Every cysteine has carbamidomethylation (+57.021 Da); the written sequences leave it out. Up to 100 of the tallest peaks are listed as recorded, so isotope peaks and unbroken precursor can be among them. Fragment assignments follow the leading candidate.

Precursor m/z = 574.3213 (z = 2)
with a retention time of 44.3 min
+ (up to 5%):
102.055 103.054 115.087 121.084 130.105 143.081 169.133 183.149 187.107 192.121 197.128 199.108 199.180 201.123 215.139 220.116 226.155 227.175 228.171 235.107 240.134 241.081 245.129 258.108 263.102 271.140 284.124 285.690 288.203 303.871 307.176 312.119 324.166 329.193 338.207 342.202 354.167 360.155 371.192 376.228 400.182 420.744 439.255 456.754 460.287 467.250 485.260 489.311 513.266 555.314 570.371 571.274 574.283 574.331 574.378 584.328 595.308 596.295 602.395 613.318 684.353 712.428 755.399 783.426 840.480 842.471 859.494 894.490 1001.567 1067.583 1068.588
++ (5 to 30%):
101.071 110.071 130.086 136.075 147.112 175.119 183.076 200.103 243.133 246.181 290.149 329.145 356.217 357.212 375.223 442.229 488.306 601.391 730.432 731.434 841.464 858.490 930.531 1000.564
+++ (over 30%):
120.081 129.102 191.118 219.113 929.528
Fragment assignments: y1 at 147.112, y2 at 246.181, y3 at 375.223, y4 at 488.306, y5 at 601.391, y6 at 730.432, y7 at 858.490, y8 at 929.528, y9 at 1000.564, b2 at 219.113, b3 at 290.149, y1-H2O at 129.102, y1-NH3 at 130.086, y2-H2O at 228.171, y3-H2O at 357.212, y6-H2O at 712.428, y7-H2O at 840.480, y7-NH3 at 841.464, y7-H2O++ at 420.744, y8-NH3++ at 456.754, b7-H2O at 755.399, a2 at 191.118, AA-CO internal at 115.087, AA internal at 143.081, LI-CO internal at 199.180, AQ internal at 200.103, EL-CO internal at 215.139, LI internal at 227.175, EL internal at 243.133, QE internal at 258.108, AAQ internal at 271.140, AQE internal at 329.145, ELI-H2O internal at 338.207, IEV internal at 342.202, ELI internal at 356.217, QEL internal at 371.192, AAQE internal at 400.182, AQEL internal at 442.229, ELIE internal at 485.260, imm(Q) at 101.071, imm(E) at 102.055, imm(F) at 120.081, imm(F) 13C at 121.084, y1-H2O 13C at 130.105, a2 13C at 192.121, b2 13C at 220.116, y3 13C at 376.228, y4 13C at 489.311, y5 13C at 602.395, y6 13C at 731.434, y7-NH3 13C at 842.471, y7 13C at 859.494, y8 13C at 930.531, y9 13C at 1001.567
Top hit: FAAQELIEVK
Chance of being right: 99%
PTMs: none
Elemental formula: C53H86N12O16
Monoisotopic mass: 1146.6285 Da
Bond coverage: 9 of 9
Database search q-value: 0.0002
Protein: N(6)-adenosine-methyltransferase catalytic subunit METTL3 (METTL3, Q86U44)
Residues: 123-132
Measured neutral mass: 1146.628 Da

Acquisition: This one is from Homo sapiens. Experimental condition: material: right atrium biopsy; clinical group: mitral valve regurgitation; fraction: 11. Proteins were subjected to digestion with trypsin. Fragmentation by HCD; spectra measured on Q Exactive.